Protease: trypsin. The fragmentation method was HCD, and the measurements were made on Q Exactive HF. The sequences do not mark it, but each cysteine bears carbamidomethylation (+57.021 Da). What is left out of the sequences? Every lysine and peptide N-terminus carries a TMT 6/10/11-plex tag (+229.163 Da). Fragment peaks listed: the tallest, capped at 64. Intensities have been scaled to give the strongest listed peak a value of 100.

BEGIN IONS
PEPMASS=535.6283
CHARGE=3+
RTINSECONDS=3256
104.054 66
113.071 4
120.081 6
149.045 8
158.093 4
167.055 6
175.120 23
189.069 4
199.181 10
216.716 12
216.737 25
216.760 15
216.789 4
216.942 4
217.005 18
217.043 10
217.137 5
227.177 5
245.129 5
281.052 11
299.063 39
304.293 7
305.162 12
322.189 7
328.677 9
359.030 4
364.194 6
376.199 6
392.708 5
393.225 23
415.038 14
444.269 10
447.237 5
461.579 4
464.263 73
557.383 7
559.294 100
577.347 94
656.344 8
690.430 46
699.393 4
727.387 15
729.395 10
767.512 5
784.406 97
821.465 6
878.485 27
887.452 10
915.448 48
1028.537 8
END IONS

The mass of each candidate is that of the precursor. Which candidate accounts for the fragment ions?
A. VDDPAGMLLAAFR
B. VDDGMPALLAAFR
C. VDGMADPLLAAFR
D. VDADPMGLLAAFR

A - VDDPAGMLLAAFR.

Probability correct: 0.99
Peak annotations: b3 (559.294), b6 (784.406), y5 (577.347), y4 (464.263), imm(M) (104.054), b7 (915.448), y6 (690.430), y8 (878.485), y3 (393.225), y1 (175.120), b5 (727.387), y2-NH3 (305.162), a7 (887.452), internal LL-CO (199.181), b2 (444.269), b8 (1028.537), b4 (656.344), y2 (322.189), y3-NH3 (376.199), y7 (821.465), imm(F) (120.081), y4-NH3 (447.237), internal LL (227.177), internal GM (189.069), y1-NH3 (158.093), a5 (699.393)